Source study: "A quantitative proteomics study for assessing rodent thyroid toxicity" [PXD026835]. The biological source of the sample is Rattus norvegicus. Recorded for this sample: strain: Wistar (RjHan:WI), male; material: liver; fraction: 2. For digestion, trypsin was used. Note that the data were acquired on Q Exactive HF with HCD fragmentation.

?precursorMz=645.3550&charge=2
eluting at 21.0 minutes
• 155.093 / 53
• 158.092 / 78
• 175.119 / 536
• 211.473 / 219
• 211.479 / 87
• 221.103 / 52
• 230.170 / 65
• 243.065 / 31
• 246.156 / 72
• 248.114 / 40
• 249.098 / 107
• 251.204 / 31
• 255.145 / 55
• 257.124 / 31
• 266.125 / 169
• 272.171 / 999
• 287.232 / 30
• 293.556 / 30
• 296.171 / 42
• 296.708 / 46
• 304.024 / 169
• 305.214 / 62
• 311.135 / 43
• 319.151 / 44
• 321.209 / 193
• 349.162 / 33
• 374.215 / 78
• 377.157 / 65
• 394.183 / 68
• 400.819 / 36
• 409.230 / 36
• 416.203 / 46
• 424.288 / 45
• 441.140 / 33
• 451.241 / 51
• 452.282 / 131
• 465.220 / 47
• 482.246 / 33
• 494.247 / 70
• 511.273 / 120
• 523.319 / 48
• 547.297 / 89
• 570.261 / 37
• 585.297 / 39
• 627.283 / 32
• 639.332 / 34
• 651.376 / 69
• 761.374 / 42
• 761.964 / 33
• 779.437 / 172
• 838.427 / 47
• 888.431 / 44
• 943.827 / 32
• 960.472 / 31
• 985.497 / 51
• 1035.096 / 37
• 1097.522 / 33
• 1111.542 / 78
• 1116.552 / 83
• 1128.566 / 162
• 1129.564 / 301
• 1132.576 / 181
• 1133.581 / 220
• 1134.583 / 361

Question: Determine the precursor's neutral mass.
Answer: Applying (m/z − 1.00728) × 2 yields 1288.695 Da.

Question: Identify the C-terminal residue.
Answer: The residue is arginine (R).

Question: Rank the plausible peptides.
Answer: {"[+304.2071]-FAQQHQAR": "secure"}

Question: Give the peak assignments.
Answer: y1-NH3 at 158.092, y1 at 175.119, y2 at 246.156, cleaved tag at 305.214, y3 at 374.215, int QQH at 394.183, a1 at 424.288, b1 at 452.282, int AQQH at 465.220, y4-NH3 at 494.247, y4 at 511.273, b2 at 523.319, y5 at 639.332, b3 at 651.376, b4 at 779.437, y7 at 838.427

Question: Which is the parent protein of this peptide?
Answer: NADH dehydrogenase [ubiquinone] flavoprotein 1, mitochondrial (Ndufv1, A0A8I6ALF5), residues 453 to 460.

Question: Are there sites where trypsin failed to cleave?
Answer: Missed sites: 0.